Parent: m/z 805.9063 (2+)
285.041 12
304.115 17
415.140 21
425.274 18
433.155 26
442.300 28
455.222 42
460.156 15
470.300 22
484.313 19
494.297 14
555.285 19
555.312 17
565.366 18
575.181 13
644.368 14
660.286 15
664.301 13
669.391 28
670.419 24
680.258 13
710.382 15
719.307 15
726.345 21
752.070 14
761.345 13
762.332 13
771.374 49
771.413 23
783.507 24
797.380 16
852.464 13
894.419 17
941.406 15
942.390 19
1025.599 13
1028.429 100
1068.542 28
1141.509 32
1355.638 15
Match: VGVTLISYDESWNK
Confidence: 90%
Modifications: none; Elemental formula: C73H111N17O24; Mass error: -0.5 ppm; Share of listed intensity explained: 31%; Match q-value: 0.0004; Observed mass: 1609.798 Da; Residues whose order the peaks leave open: V1-V3, T4-L5, Y8-K14
Peak assignments: {"941.406": "y7", "1028.429": "y8", "1141.509": "y9", "1355.638": "y11", "470.300": "b5", "670.419": "b7", "565.366": "b6-H2O", "442.300": "a5", "797.380": "precursor-NH3^2"}

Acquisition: Enzyme used for proteolysis: trypsin. MS/MS acquired on timsTOF Pro.